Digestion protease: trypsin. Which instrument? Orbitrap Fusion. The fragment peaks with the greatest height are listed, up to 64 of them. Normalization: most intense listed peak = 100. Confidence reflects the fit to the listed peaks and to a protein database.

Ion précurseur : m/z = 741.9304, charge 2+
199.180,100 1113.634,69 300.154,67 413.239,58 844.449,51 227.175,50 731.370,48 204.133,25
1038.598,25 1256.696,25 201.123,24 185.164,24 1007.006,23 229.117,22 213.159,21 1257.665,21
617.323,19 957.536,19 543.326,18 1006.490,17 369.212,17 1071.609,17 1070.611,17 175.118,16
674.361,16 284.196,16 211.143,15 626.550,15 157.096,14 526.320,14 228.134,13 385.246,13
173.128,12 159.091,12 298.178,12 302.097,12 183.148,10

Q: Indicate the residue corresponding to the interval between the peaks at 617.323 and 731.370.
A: The step is 114.047; asparagine (N) has residue mass 114.043 and matches it.

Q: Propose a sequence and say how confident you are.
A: LLGELLLNGNEIGK
P(correct): 0.99

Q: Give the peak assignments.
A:
199.180  a2
204.133  y2
227.175  b2
228.134  int LN
284.196  b3
300.154  int LGE
385.246  a4
413.239  b4
526.320  b5
617.323  y6
731.370  y7
844.449  y8
957.536  y9
1070.611  y10
1071.609  y10 M+1
1256.696  y12

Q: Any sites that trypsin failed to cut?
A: No, none.

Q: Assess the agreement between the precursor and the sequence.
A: Theoretical m/z = 741.9299, thus error = +0.6 ppm.

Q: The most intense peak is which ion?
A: What appears at m/z 199.180 is a2, namely the first 2 residues (LL), charge 1+, minus CO.

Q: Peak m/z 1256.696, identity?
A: m/z 1256.696 is assigned as y12, that is, the last 12 residues (GELLLNGNEIGK), charge 1+.